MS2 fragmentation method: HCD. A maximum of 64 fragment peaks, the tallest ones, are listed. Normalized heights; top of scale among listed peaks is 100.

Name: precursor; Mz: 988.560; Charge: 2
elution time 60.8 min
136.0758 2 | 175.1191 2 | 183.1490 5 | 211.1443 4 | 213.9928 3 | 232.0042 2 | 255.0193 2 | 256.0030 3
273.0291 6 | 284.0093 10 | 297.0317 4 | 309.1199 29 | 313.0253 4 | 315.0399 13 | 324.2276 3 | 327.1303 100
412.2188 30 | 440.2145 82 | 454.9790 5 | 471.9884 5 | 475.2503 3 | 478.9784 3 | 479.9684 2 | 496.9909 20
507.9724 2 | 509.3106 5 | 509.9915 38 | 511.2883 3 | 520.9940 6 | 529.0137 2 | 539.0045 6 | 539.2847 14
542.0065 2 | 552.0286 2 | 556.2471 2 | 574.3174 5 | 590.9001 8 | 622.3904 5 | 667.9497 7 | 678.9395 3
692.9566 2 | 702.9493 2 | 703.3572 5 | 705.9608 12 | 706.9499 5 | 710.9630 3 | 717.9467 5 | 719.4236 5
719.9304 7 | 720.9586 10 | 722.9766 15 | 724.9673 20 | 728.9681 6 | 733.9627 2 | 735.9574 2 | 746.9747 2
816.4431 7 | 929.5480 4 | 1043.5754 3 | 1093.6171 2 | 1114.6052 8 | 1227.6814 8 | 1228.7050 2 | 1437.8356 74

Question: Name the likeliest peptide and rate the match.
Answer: [Gln->pyro-Glu]-QSQLVPILANILEVEQAK
Match probability: 99%

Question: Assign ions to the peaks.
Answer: y4 (475.2503), y5 (574.3174), y6 (703.3572), y7 (816.4431), y8 (929.5480), y9 (1043.5754), y10 (1114.6052), y11 (1227.6814), y13 (1437.8356), y13(2+) (719.4236), b3 (327.1303), b4 (440.2145), b5 (539.2847), b3-H2O (309.1199), a4 (412.2188), a5 (511.2883), internal PI-CO (183.1490), internal PI (211.1443), internal PIL (324.2276), internal PILAN (509.3106), internal PILANI (622.3904), y13(2+)+i (719.9304)

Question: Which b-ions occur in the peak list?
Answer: b3, b4 and b5.

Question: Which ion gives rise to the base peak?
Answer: The ion at m/z 327.1303 is b3, corresponding to the first 3 residues (QSQ), charge 1+.

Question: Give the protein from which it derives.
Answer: Inhibitor of nuclear factor kappa-B kinase subunit epsilon (IKBKE, Q14164), residues 274 to 291.

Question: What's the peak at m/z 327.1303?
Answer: m/z 327.1303 is b3: the first 3 residues (QSQ), charge 1+.